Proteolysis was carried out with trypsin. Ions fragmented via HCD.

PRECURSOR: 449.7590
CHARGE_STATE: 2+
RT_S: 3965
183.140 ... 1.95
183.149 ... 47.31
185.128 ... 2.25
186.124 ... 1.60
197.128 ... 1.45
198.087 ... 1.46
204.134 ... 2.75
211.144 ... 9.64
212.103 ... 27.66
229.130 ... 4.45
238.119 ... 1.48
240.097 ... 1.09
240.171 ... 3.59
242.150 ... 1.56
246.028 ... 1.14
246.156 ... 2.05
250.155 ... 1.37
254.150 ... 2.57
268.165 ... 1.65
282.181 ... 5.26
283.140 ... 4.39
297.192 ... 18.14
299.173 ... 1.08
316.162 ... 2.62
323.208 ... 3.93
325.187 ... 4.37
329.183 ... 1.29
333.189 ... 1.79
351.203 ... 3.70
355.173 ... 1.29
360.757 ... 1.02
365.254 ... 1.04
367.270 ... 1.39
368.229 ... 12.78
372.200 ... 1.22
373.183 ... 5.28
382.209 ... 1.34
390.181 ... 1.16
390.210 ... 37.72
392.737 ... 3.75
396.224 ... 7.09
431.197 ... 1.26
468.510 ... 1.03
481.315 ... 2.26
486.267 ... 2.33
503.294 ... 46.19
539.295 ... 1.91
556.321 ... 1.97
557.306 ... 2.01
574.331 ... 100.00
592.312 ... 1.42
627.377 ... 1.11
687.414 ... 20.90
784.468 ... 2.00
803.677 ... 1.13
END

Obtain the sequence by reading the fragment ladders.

The neutral mass is 897.503 Da for the 2+ precursor at m/z 449.7590.

Take water plus a proton (19.018) as the start and read the y series from the C-terminus:
y2 246.156: +227.138 = a gap that may be A + R, or L/I + N, or Q + V (this step gives no order)
y3 333.189: +87.033 = S
y4 390.210: +57.021 = G
y5 503.294: +113.084 = L/I
y6 574.331: +71.037 = A
y7 687.414: +113.083 = L/I
y8 784.468: +97.054 = P
Step from the last y ion to MH+: 114.04 = a mass that would fit N, or G + G

From a start of one proton (1.007), the b ions read from the N-terminal end:
b 212.103: +211.096 = a gap that may be N + P (this step gives no order)
b 325.187: +113.084 = L/I
b 396.224: +71.037 = A

Sequence with mass gaps: [gap 114.04]PLALGS[gap 227.138]. Read L as L or I.

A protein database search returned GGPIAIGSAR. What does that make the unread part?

Gap 114.04 -> GG (114.043)
Gap 227.138 -> AR (227.138)
The whole peptide comes to 897.503 Da, against 897.503 measured.

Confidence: very high
Ions assigned:
y6+ 574.331
int PI-CO 183.149
y5+ 503.294
y4+ 390.210
b3+ 212.103
y7+ 687.414
a4+ 297.192
a5+ 368.229
int PI 211.144
b5+ 396.224
y4-NH3+ 373.183
int PIA 282.181
y2-NH3+ 229.130
b4+ 325.187
y8++ 392.737
y3-NH3+ 316.162
y5-NH3+ 486.267
int IA 185.128
y2+ 246.156
y6-NH3+ 557.306
y8+ 784.468
y6-H2O+ 556.321
y3+ 333.189
int GPI 268.165
int AIG 242.150
int AIGS 329.183
y4-H2O+ 372.200